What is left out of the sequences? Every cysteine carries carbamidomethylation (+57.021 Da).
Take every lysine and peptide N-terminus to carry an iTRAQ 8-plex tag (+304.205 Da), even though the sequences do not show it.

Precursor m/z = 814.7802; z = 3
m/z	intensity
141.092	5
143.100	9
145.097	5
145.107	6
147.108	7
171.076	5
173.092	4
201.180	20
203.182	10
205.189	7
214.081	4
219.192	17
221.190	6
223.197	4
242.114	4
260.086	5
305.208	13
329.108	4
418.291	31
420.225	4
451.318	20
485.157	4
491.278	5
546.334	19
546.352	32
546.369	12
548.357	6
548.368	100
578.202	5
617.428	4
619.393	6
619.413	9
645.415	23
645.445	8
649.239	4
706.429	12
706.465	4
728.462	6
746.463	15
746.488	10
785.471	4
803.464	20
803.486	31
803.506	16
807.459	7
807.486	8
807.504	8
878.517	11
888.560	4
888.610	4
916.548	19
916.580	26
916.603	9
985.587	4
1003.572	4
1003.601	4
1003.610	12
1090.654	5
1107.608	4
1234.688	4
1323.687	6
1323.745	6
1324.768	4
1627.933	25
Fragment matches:
ion	m/z
y1	451.32
y2	548.37
y3	619.41
y4	706.43
y5	807.49
y6	878.52
b1	418.29
b2	546.35
b3	645.42
b4	746.46
b5	803.49
b6	916.58
b7	1003.61
b8	1090.65
b10	1234.69
b4-H2O	728.46
b5-H2O	785.47
b7-H2O	985.59
a3	617.43
AT-CO internal	145.10
AT internal	173.09
SDG internal	260.09
Best match: LQVTGISSGSSDGAATSAPK
Certainty: 99%
Elemental formula: C89[13C]14H176N28[15N]2O37
Monoisotopic mass: 2441.3223 Da
Matched intensity: 52%
Backbone bonds with an ion: 15 of 19
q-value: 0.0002
From protein: Translation machinery-associated protein 22 (Ahy_A03g014081, A0A445DX75)
Protein positions: 63-82
Protein's organism: Arachis hypogaea
Order not fixed by the main ion series: G9-S10, S11-A14

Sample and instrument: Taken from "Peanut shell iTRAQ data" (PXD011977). organism=Arachis hypogaea. Recorded for this sample: run type: fraction series; material: shell; extract: high-pH reversed-phase peptide fraction; itraq channels: mixed treatment conditions. Enzymatic digestion was performed using trypsin. MS instrument: TripleTOF 5600.